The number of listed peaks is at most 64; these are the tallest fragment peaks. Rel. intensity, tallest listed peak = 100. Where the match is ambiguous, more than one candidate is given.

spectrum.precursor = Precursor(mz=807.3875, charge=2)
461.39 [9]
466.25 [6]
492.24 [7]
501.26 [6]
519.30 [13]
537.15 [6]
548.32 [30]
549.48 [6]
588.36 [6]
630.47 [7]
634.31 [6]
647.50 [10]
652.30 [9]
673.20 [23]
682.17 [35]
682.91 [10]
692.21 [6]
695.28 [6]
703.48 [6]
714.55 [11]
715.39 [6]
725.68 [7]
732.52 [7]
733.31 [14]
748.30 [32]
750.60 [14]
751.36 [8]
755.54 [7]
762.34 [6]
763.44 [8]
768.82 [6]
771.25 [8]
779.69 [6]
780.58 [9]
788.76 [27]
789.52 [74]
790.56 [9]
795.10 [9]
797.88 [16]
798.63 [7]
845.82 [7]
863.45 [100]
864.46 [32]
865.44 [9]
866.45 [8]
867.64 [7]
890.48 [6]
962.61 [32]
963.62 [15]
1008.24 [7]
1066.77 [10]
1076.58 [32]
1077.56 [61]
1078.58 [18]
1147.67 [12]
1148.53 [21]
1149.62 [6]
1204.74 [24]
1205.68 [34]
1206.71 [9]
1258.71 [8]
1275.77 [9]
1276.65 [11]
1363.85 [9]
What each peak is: y5 = 461.39, y6 = 548.32, y7 = 647.50, y8 = 748.30, y9 = 863.45, y10 = 962.61, y11 = 1077.56, y12 = 1148.53, y13 = 1205.68, y14 = 1276.65, y15 = 1363.85, y15^2 = 682.17, b5 = 466.25, b6 = 537.15, b7 = 652.30, y14-H2O = 1258.71, b6-H2O = 519.30, b7-H2O = 634.31, b8-H2O = 733.31, y6+i = 549.48, y9+i = 864.46, y10+i = 963.62, y11+i = 1078.58, y12+i = 1149.62, y13+i = 1206.71
Ranked matches:
1) YSSAGAN[+0.9840]VDTVSSAGVK 0.98
Mods: deamidation on N7
Monoisotopic mass: 1612.7580 Da
Mass error: +1.5 ppm
Bonds covered: 11 of 16
Residues the ladder does not order: Y1-S2, S13-K17

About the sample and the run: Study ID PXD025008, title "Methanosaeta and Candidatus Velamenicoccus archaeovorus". Sample conditions: run type: fraction series; organism: Methanosaeta and Candidatus Velamenicoccus archaeovorus (enrichment culture); material: cells; medium: methanogenic medium with limonene as carbon source; extract: 10 000 S pellet (10kS cells); fraction: gel slice 01. Cleavage enzyme: trypsin. Measured on LTQ Orbitrap Velos (CID). The fragment scans are low resolution (about ±0.5 m/z).